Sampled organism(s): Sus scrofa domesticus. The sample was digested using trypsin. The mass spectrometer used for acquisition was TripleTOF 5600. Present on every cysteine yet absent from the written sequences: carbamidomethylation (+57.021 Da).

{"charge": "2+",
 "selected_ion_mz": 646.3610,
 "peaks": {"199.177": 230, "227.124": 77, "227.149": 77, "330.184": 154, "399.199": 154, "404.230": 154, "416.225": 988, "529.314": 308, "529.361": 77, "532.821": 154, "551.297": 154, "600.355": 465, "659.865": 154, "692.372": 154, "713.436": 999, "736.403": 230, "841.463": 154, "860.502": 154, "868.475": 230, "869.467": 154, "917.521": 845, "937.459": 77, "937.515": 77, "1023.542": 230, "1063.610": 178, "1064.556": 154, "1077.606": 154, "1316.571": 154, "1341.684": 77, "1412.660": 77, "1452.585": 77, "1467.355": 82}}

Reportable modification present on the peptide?
Modifications to report: none.

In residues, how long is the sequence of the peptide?
13 residues in total.

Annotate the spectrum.
mz,ion
416.225,y4
529.314,y5
600.355,y6
713.436,y7
860.502,y8
917.521,y9
692.372,b7
399.199,y4-NH3

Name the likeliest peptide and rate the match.
VGAFGFLALPGSR - very high, 99%